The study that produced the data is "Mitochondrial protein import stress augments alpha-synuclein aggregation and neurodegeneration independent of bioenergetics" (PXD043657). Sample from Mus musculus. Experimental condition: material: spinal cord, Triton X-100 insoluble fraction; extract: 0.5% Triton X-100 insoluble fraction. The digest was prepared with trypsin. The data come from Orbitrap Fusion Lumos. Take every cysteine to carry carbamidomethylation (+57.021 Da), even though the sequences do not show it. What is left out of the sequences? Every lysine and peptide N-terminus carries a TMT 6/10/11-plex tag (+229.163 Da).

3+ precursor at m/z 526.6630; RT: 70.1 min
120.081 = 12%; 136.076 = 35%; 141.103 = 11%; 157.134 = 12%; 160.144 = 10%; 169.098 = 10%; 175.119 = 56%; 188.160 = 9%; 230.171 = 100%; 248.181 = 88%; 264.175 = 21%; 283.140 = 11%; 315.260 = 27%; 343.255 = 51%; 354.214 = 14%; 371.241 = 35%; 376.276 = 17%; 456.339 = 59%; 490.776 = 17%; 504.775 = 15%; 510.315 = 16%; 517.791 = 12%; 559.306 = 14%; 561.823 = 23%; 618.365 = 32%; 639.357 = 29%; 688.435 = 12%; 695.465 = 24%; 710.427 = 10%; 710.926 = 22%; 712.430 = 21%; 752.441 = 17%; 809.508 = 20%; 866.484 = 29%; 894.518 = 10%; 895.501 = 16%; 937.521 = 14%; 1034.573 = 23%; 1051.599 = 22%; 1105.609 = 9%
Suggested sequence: IIAPANLERPVR, probability 99%
Molecular formula: C68[13C]4H125N20[15N]O18
Calculated monoisotopic mass: 1576.9616 Da
Mass error: +3.5 ppm
Intensity explained: 67%
Bonds covered: 8 of 11
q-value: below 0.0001
Source protein: Abl interactor 2 (Abi2, P62484)
Location: 124-135
Organism: Mus musculus
Peak labels: y1 +R (175.119) | y3 +PV (371.241) | y4²⁺ +R (264.175) | y9 (1051.599) | y10²⁺ +A (561.823) | y11²⁺ +I (618.365) | b1 +I (343.255) | b2 +I (456.339) | b5 +APA (695.465) | b6 +N (809.508) | y3-NH3 (354.214) | y4-NH3 (510.315) | y5-NH3 (639.357) | y6-NH3 (752.441) | y7-NH3 (866.484) | y8-NH3 (937.521) | y9-NH3 (1034.573) | y9-NH3²⁺ (517.791) | y10-NH3 (1105.609) | a1 (315.260) | internal AP-CO (141.103) | internal AP (169.098) | internal PAN (283.140) | whole tag (230.171)